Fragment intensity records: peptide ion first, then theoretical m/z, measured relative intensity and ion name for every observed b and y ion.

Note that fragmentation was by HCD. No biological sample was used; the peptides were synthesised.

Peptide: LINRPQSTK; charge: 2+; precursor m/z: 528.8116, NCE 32
[
227.175	0.36 [b2]
341.218	0.17 [b3]
358.706	0.41 [y6 2+]
415.728	0.59 [y7 2+]
472.270	0.09 [y8 2+]
716.405	1.00 [y6]
830.448	0.78 [y7]
943.532	0.03 [y8]
]

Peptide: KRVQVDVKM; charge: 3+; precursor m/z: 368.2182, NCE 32
[
150.058	0.63 [y1]
192.640	0.12 [b3 2+]
278.153	0.47 [y2]
363.716	0.33 [b6 2+]
377.222	0.12 [y3]
384.272	0.10 [b3]
413.251	0.08 [b7 2+]
492.249	0.08 [y4]
512.330	0.15 [b4]
611.399	0.12 [b5]
726.426	1.00 [b6]
825.494	0.18 [b7]
]

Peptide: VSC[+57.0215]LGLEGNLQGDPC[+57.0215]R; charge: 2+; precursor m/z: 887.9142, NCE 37
[
175.119	0.09 [y1]
187.108	0.02 [b2]
335.150	0.02 [y2]
347.138	0.05 [b3]
432.202	1.00 [y3]
517.244	0.01 [b5]
547.229	0.02 [y4]
604.251	0.07 [y5]
732.309	0.07 [y6]
845.393	0.04 [y7]
959.436	0.03 [y8]
1016.458	0.20 [y9]
1145.500	0.14 [y10]
1258.584	0.05 [y11]
1315.606	0.16 [y12]
1428.690	0.03 [y13]
]

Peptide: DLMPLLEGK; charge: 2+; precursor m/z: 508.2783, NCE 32
[
147.113	0.01 [y1]
204.134	0.08 [y2]
229.118	0.56 [b2]
328.703	0.17 [y6 2+]
333.177	0.11 [y3]
360.159	0.02 [b3]
394.223	0.04 [y7 2+]
446.261	0.15 [y4]
559.345	0.07 [y5]
656.398	1.00 [y6]
787.438	0.25 [y7]
]

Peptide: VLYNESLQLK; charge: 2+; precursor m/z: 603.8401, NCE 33
[
147.113	0.09 [y1]
213.160	0.50 [b2]
260.197	0.13 [y2]
376.223	0.03 [b3]
388.255	0.18 [y3]
497.764	0.03 [y8 2+]
501.340	0.15 [y4]
588.372	0.33 [y5]
717.414	0.30 [y6]
831.457	0.64 [y7]
994.520	1.00 [y8]
1107.604	0.14 [y9]
]

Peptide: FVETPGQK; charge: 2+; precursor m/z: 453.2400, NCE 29
[
147.113	0.02 [y1]
215.126	0.02 [y4 2+]
247.144	0.27 [b2]
275.171	0.03 [y2]
332.193	0.04 [y3]
376.187	0.03 [b3]
379.706	0.01 [y7 2+]
429.246	0.65 [y4]
477.234	0.02 [b4]
530.293	0.21 [y5]
659.336	1.00 [y6]
758.404	0.22 [y7]
]

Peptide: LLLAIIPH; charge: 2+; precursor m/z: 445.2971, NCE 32
[
156.077	0.18 [y1]
227.175	0.35 [b2]
253.130	1.00 [y2]
340.259	0.04 [b3]
366.214	0.08 [y3]
411.297	0.05 [b4]
479.298	0.04 [y4]
550.335	0.10 [y5]
663.419	0.08 [y6]
]

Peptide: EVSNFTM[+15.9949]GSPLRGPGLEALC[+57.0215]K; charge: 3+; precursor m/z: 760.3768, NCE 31
[
147.113	0.24 [y1]
229.118	0.42 [b2]
307.143	1.00 [y2]
316.150	0.06 [b3]
420.228	0.26 [y3]
430.193	0.06 [b4]
444.236	0.03 [y8 2+]
491.265	0.32 [y4]
550.798	0.07 [y10 2+]
577.262	0.08 [b5]
607.340	0.04 [y11 2+]
620.307	0.11 [y5]
655.866	0.70 [y12 2+]
678.309	0.04 [b6]
699.382	0.21 [y13 2+]
727.893	0.98 [y14 2+]
790.413	0.04 [y7]
801.411	0.64 [y15 2+]
851.934	1.00 [y16 2+]
887.466	0.09 [y8]
925.469	0.43 [y17 2+]
930.451	0.05 [b18 2+]
944.487	0.19 [y9]
982.490	0.19 [y18 2+]
1026.006	0.66 [y19 2+]
1100.588	0.05 [y10]
1310.725	0.13 [y12]
1397.757	0.06 [y13]
1454.778	0.06 [y14]
]